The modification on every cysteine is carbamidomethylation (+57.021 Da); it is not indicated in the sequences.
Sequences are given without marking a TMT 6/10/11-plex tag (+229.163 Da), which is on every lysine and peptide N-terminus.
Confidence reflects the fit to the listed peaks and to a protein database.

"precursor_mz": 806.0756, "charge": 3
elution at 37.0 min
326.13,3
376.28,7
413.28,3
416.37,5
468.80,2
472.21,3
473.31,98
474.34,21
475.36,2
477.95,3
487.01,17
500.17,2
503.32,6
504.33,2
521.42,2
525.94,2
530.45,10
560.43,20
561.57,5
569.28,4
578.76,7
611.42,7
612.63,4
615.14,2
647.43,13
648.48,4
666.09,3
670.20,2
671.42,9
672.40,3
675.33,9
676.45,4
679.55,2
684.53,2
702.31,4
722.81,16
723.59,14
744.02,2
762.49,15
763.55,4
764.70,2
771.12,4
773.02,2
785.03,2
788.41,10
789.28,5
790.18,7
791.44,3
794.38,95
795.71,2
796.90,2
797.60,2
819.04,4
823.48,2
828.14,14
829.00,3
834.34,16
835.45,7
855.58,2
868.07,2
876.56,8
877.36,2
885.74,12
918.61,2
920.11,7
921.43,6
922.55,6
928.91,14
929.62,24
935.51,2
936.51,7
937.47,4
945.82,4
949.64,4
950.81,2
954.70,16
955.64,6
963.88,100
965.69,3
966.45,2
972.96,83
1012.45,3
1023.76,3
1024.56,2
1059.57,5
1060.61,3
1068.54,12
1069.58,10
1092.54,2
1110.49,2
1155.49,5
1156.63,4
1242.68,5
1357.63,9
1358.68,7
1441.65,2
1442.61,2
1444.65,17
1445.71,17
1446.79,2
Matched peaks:
y1 +K: 376.28
y2 +P: 473.31
y3 +S: 560.43
y4 +S: 647.43
y5 +D: 762.49
y7^2+ +PL: 487.01
y8 +S: 1059.57
y8^2+: 530.45
y11^2+ +SSD: 675.33
b1 +W: 416.37
b2 +S: 503.32
b4 +PA: 671.42
b5 +Y: 834.34
b6 +S: 921.43
b7 +F: 1068.54
b8 +S: 1155.49
b9 +S: 1242.68
b10 +D: 1357.63
b11 +S: 1444.65
b11^2+: 722.81
b13^2+ +PL: 828.14
b14^2+ +D: 885.74
b15^2+ +S: 928.91
b16-18^2+: 963.88
y2 13C: 474.34
b2 13C: 504.33
y3 13C: 561.57
y4 13C: 648.48
b4 13C: 672.40
y5 13C: 763.55
b5 13C: 835.45
y8 13C: 1060.61
b7 13C: 1069.58
b10 13C: 1358.68
b11 13C: 1445.71
Peptide call: WSPAYSFSSDSPLDSSPK, very strong
Modifications: only the fixed ones
Elemental formula: C104[13C]8H164N22[15N]2O35
Calculated monoisotopic mass: 2415.2000 Da
Precursor mass error: +2.1 ppm
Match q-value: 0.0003
Protein match: Diacylglycerol lipase-beta (DAGLB, Q8NCG7)
Residues: 569-586
Taxon: Homo sapiens
Measured neutral mass: 2415.205 Da
Residues whose order the peaks leave open: P3-A4, P12-L13

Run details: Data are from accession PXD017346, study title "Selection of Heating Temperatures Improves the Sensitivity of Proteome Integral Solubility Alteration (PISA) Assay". The sample originates from Homo sapiens. Peptides were produced with trypsin as the protease. Note that the data were acquired on Orbitrap Fusion with CID fragmentation. Fragment masses are of low resolution, good to about 0.5 m/z.